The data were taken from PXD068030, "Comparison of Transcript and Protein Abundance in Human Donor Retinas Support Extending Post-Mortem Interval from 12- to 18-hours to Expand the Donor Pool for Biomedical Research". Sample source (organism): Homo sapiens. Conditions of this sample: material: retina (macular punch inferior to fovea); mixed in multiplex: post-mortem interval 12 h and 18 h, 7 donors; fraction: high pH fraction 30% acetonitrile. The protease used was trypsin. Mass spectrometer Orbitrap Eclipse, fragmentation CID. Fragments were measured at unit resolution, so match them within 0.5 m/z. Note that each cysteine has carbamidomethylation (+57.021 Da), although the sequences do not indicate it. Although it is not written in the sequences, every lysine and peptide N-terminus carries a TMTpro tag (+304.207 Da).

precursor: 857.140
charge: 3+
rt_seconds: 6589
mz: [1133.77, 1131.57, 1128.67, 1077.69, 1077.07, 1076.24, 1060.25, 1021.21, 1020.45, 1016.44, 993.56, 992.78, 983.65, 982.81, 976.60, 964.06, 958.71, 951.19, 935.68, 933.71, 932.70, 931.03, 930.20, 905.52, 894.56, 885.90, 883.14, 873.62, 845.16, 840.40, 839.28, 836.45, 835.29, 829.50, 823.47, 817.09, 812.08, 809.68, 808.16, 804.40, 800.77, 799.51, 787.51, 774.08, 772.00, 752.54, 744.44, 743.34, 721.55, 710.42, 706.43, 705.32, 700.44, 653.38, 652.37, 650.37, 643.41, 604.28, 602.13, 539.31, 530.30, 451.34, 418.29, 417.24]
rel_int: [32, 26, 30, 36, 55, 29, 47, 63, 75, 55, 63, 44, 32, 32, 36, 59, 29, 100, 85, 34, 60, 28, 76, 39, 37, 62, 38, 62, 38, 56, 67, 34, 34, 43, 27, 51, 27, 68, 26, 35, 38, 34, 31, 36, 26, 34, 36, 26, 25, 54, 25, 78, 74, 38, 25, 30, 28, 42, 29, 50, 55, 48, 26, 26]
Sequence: ESALSLASTGGYTDIVGLLLER
Confidence: 90%
Other contenders: none close
Modified residues: only the fixed ones
Formula: C107[13C]7H190N26[15N]2O38
Calculated mass: 2568.3971 Da
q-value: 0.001
Protein match: DNA-binding protein RFXANK (RFXANK, O14593)
Residues: 158-179
Organism: Homo sapiens
Residues whose order the peaks leave open: E1-L4, S5-L6, S8-Y12, E21-R22
What each peak is:
m/z 935.68: b16^2+
m/z 705.32: b4
m/z 1020.45: b18^2+
m/z 700.44: y6
m/z 885.90: b15^2+
m/z 964.06: b17^2+
m/z 1077.07: b19^2+
m/z 530.30: y4
m/z 829.50: b14^2+
m/z 905.52: b6
m/z 976.60: b7
m/z 799.51: y7
m/z 1133.77: b20^2+
m/z 1128.67: y10
m/z 643.41: y5
m/z 417.24: y3
m/z 772.00: b13^2+
m/z 721.55: b12^2+
m/z 706.43: b4 isotope